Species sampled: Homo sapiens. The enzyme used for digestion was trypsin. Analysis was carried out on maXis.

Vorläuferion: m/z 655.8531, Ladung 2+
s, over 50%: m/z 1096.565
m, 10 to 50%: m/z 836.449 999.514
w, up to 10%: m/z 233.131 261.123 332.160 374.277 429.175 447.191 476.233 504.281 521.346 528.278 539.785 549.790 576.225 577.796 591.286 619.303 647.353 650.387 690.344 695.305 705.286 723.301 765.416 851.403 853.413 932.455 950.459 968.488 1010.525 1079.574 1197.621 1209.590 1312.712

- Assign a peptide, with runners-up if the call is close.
  1. LTPYADEFKVK [confident]

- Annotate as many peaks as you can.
  y3 +KVK 374.277
y4 +F 521.346
y5 +E 650.387
y6 +D 765.416
y7 +A 836.449
y8 +Y 999.514
y9 +P 1096.565
y10 +T 1197.621
y9-H2O^2 539.785
b5-H2O 528.278
int(PY-CO) 233.131
int(PY) 261.123
int(PYA) 332.160
int(PYAD) 447.191
int(EFKV) 504.281
int(PYADEF) 723.301

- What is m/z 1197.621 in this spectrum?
  m/z 1197.621 is y10: the last 10 residues (TPYADEFKVK), charge 1+.